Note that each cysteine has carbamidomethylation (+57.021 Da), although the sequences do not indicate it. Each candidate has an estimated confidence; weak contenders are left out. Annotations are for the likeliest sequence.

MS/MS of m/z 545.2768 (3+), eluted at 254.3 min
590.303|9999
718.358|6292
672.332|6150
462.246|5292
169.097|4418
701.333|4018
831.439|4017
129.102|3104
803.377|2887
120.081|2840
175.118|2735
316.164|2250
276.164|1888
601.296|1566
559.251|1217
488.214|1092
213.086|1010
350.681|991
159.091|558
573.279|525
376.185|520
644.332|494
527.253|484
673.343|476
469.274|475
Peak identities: 120.081 [imm. F] | 159.091 [imm. W] | 175.118 [y1] | 213.086 [internal PD] | 276.164 [y2] | 350.681 [y5-H2O(2+)] | 462.246 [y3] | 488.214 [internal PDFQ] | 559.251 [internal PDFQA] | 573.279 [y4-NH3] | 590.303 [y4] | 601.296 [b5] | 644.332 [a6] | 672.332 [b6] | 701.333 [y5-NH3] | 718.358 [y5] | 803.377 [b7] | 831.439 [y6]
Top hit: LPDFQAMLQQWTR, 99%
Formula: C74H112N20O20S | Monoisotopic mass: 1632.8082 Da | Precursor mass error: +0.2 ppm | Matched intensity: 82% | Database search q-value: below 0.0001 | Protein match: Methionine--tRNA ligase (metG, Q88NV7) | Position in protein: 194-206 | Organism: Pseudomonas putida | Measured neutral mass: 1632.809 Da

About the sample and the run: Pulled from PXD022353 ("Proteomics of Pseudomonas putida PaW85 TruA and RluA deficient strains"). This one is from Pseudomonas putida KT2440. The sample: strain: PaW85 (KT2440 isogenic); material: whole cells; genotype: rluA deletion; medium: M9 glucose + casamino acids; time: mid-log phase. Protease for the digest: trypsin. Source instrument: LTQ Orbitrap XL.